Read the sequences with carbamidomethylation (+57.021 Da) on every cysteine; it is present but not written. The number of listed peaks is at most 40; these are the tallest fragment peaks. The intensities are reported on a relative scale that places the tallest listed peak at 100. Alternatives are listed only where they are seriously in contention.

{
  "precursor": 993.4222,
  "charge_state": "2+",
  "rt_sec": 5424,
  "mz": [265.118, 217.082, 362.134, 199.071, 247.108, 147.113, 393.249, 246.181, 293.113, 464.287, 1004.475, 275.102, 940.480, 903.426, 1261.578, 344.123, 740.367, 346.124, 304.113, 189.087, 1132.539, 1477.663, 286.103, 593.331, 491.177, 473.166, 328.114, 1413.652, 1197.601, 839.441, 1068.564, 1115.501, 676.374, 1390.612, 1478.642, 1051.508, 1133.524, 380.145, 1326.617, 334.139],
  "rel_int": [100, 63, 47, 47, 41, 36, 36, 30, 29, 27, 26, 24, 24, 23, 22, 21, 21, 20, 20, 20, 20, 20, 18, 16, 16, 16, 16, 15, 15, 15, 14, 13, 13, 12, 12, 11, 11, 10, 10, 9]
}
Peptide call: EYSESEEQTYM(+15.99)EAFVK
How sure: high
Alternative assignments: nothing close
Calculated mass: 1984.8248 Da
Precursor error: +2.5 ppm
Intensity explained: 81%
Bond coverage: 14 of 15
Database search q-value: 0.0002
Organism: Caenorhabditis elegans
Precursor neutral mass: 1984.830 Da
Order not fixed by the main ion series: E1-Y2
Assignments:
265.118	a(2)
217.082	internal SE
362.134	b(3)-H2O
199.071	internal SE-H2O
147.113	y(1)
393.249	y(3)
246.181	y(2)
293.113	b(2)
464.287	y(4)
1004.475	y(8)
275.102	b(2)-H2O
940.480	y(8)-CH4SO
903.426	y(7)
1261.578	y(10)
740.367	y(6)
346.124	internal ESE
304.113	internal SES
189.087	internal SE-CO
1132.539	y(9)
1477.663	y(12)
286.103	internal SES-H2O
593.331	y(5)
491.177	b(4)-H2O
328.114	internal ESE-H2O
1413.652	y(12)-CH4SO
1115.501	y(9)-NH3
1390.612	y(11)
380.145	b(3)
1326.617	y(11)-CH4SO

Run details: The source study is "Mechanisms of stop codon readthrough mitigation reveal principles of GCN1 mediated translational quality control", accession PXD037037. The study covers Caenorhabditis elegans and Homo sapiens. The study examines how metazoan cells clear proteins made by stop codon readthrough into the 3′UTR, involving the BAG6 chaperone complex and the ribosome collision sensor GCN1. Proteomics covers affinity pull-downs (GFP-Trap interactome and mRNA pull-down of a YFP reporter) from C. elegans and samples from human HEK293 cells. Proteins were cut into peptides with trypsin. Note that the data were acquired on Q Exactive HF with HCD fragmentation.